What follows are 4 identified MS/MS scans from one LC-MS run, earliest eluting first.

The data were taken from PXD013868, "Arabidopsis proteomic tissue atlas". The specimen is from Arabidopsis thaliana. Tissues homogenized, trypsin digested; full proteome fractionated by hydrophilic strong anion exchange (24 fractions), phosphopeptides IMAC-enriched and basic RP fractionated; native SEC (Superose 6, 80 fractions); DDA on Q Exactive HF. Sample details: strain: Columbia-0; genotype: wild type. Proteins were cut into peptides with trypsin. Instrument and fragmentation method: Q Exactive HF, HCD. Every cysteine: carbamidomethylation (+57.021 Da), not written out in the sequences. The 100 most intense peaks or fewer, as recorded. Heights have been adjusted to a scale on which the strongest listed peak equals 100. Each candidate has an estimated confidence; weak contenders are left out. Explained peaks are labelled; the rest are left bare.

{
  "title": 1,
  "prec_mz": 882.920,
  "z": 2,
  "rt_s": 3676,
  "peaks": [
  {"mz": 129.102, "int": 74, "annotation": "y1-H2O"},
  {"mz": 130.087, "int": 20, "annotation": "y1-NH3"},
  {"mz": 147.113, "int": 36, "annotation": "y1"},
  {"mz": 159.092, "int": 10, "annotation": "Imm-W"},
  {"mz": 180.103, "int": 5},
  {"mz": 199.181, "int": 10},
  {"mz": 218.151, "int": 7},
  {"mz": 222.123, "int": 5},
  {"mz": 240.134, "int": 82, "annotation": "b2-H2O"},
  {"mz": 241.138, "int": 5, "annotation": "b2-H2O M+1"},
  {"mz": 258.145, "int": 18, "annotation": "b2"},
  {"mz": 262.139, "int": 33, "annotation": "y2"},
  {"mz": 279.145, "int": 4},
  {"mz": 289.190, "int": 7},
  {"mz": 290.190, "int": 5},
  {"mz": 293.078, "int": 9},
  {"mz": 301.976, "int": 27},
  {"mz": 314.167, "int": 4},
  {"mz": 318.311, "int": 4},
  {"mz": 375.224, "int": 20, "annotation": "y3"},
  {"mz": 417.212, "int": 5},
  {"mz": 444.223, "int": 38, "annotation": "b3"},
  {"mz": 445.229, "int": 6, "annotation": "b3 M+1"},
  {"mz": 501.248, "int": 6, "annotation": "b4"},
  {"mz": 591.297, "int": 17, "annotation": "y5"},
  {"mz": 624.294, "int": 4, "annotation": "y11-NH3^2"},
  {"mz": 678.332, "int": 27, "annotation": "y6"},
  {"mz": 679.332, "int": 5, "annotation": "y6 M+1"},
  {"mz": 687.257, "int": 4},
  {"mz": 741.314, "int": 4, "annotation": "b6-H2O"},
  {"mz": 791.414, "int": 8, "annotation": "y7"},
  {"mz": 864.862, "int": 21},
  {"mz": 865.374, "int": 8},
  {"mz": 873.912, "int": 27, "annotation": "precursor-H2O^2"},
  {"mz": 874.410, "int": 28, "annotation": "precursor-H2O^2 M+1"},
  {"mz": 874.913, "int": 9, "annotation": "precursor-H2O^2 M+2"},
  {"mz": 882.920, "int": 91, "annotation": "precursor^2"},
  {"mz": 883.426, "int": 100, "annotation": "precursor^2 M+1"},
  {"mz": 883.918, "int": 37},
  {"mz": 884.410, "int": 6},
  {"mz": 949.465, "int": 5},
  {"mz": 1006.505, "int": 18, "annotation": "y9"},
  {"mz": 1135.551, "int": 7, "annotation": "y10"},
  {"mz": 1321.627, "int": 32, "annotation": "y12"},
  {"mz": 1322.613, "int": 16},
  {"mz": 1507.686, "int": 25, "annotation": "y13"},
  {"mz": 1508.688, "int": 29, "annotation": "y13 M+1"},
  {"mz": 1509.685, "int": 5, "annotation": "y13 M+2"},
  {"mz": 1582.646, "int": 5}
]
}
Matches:
1. EKWGEESQLSSEIDK (high)
Residues the ladder does not order: E1-K2, S7-Q8, S11-E12

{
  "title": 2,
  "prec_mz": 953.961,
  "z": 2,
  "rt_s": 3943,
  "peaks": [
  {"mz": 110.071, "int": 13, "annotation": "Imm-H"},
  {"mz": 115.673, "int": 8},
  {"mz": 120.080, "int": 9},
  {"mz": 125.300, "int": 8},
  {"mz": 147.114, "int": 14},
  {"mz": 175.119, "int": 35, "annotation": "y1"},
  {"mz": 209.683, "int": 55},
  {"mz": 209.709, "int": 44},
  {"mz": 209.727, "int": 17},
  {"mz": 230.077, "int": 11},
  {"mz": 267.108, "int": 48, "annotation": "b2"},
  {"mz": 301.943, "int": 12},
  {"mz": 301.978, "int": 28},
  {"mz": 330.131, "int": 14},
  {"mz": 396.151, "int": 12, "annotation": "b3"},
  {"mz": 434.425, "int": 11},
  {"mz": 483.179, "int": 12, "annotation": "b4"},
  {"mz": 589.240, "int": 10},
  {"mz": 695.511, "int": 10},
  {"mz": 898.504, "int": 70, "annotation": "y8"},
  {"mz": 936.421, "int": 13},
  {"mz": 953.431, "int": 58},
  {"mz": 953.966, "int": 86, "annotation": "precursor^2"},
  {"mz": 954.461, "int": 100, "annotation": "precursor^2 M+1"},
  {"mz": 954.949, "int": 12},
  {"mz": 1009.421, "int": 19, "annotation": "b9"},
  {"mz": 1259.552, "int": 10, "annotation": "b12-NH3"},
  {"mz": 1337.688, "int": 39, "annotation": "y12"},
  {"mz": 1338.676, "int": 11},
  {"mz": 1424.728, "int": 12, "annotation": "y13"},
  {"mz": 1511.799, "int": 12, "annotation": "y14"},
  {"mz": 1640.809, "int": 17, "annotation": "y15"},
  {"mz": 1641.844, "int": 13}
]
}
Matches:
1. HEESSPNLDPAVEVVER (fairly high)
Residues the ladder does not order: H1-E2, P6-D9, P10-E16

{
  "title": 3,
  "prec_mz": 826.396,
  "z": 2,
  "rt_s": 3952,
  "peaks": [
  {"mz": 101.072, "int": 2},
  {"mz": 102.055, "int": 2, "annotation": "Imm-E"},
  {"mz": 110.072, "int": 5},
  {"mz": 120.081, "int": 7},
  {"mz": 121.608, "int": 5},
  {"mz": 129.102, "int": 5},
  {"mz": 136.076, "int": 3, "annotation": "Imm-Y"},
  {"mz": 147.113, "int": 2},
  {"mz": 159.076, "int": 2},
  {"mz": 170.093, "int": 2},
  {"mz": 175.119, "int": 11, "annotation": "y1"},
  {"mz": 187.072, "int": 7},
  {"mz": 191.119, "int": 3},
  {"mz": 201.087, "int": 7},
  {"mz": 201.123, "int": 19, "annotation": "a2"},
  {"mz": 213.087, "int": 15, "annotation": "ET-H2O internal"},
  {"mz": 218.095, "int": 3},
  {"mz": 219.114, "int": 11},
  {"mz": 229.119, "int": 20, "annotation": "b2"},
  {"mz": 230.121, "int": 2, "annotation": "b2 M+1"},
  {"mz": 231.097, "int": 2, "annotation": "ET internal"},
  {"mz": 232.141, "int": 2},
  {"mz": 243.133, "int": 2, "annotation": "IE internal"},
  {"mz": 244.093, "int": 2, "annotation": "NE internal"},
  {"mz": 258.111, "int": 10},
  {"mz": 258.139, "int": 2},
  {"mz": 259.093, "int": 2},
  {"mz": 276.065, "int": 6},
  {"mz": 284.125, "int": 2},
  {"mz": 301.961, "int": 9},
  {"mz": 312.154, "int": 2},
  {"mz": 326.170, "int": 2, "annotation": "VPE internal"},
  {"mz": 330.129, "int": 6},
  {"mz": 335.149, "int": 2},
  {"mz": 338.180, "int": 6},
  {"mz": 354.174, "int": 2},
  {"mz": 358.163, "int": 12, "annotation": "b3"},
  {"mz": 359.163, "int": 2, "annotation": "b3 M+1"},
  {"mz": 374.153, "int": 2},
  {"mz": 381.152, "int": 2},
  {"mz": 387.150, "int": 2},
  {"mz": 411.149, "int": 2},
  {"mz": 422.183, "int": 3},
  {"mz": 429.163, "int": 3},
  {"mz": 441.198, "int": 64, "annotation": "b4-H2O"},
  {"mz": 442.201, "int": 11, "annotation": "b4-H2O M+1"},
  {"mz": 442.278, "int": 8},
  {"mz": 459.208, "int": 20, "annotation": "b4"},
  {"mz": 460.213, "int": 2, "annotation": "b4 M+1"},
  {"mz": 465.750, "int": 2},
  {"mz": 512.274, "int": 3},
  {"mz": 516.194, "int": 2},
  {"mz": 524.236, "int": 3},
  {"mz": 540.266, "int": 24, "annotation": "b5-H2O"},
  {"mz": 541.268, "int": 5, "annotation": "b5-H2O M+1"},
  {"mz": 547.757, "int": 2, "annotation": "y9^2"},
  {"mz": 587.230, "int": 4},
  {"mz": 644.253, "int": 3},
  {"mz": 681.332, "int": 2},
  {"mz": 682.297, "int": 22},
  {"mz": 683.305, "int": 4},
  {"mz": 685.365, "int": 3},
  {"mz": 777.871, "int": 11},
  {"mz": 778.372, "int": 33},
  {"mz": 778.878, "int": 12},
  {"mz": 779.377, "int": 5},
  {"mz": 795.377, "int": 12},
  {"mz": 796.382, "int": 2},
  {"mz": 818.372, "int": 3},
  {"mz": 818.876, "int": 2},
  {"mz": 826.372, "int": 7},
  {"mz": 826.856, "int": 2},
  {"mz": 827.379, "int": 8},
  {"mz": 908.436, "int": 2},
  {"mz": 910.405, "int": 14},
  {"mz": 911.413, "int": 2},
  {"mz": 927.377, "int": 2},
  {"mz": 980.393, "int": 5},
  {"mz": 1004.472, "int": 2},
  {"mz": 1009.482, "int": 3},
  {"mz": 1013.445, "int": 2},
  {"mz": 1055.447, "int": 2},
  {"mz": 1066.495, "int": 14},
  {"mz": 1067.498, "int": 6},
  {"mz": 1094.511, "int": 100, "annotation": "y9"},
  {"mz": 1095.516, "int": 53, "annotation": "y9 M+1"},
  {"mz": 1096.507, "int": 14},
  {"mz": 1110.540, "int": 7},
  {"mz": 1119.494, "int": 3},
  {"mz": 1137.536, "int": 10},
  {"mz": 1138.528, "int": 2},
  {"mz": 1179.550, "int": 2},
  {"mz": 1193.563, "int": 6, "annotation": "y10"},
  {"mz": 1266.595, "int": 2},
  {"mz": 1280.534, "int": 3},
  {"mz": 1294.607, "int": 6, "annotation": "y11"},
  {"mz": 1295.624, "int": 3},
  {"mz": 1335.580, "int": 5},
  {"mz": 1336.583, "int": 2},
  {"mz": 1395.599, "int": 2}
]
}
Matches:
1. DIETVPESTYNEVR (fairly high)
Residues the ladder does not order: D1-I2, P6-V13

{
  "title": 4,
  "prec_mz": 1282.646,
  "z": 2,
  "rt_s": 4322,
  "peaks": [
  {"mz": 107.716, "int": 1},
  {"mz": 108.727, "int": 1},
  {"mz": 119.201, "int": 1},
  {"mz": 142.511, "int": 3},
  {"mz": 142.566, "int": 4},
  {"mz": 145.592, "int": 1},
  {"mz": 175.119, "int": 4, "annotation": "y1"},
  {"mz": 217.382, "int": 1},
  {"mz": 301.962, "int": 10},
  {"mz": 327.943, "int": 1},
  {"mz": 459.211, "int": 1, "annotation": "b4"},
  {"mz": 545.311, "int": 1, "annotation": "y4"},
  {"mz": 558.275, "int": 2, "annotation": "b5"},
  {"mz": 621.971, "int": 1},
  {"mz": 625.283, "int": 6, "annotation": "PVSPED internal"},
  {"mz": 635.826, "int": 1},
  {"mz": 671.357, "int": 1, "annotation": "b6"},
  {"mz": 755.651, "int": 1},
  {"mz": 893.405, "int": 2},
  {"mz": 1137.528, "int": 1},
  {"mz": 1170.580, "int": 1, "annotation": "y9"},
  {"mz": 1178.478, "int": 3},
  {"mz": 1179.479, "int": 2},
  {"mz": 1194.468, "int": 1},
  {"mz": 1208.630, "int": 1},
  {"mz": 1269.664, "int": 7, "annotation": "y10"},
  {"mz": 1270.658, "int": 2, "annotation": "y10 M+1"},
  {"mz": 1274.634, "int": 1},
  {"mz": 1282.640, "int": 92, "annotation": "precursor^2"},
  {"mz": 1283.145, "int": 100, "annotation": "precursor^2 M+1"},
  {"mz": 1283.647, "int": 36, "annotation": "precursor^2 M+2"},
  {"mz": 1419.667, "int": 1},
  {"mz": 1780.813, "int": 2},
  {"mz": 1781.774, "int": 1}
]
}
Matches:
1. VETEVIPVSPEDVPNREEQLER (fairly high)
Residues the ladder does not order: V1-E4, P7-D12, P14-E18, Q19-E21